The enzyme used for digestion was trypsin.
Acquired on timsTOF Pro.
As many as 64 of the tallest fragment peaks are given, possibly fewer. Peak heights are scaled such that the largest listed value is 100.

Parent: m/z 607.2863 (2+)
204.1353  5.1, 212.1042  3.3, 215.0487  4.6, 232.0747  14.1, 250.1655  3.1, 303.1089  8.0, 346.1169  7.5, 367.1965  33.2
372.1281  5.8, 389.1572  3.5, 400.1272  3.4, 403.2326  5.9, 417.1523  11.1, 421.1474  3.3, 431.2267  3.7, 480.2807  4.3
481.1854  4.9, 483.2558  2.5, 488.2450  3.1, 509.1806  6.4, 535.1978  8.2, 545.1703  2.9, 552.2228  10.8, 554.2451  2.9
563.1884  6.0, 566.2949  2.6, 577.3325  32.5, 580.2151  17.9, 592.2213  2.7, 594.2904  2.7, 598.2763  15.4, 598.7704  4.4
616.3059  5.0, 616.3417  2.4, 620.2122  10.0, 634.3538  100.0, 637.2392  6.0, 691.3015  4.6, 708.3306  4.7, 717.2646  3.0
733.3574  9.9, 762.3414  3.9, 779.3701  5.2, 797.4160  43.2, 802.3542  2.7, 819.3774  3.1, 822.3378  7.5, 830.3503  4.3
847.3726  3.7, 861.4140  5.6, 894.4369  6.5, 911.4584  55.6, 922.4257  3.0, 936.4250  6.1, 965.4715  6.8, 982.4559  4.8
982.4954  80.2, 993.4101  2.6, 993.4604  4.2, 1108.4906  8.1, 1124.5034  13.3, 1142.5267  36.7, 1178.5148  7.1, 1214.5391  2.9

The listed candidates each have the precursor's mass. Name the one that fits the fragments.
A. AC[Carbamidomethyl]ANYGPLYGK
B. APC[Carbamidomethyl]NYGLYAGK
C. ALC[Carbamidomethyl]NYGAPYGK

Pick A, AC[Carbamidomethyl]ANYGPLYGK. For the b and y ions, the match counts are 15 for A, 2 for B and 4 for C.

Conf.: confident
Fragment matches:
- y2, 204.1353
- y3, 367.1965
- y4, 480.2807
- y5, 577.3325
- y6, 634.3538
- y7, 797.4160
- y8, 911.4584
- y9, 982.4954
- y10, 1142.5267
- b2, 232.0747
- b3, 303.1089
- b4, 417.1523
- b5, 580.2151
- b6, 637.2392
- b8, 847.3726
- y8-NH3, 894.4369
- y9-NH3, 965.4715
- b4-NH3, 400.1272
- b5-NH3, 563.1884
- b6-NH3, 620.2122
- b7-NH3, 717.2646
- b8-NH3, 830.3503
- b9-NH3, 993.4101
- a4, 389.1572
- a5, 552.2228
- a8, 819.3774
- p-H2O(2+), 598.2763
- p-NH3(2+), 598.7704
- internal-C[Carbamidomethyl]AN, 346.1169
- internal-YGPL, 431.2267
- internal-C[Carbamidomethyl]ANY, 509.1806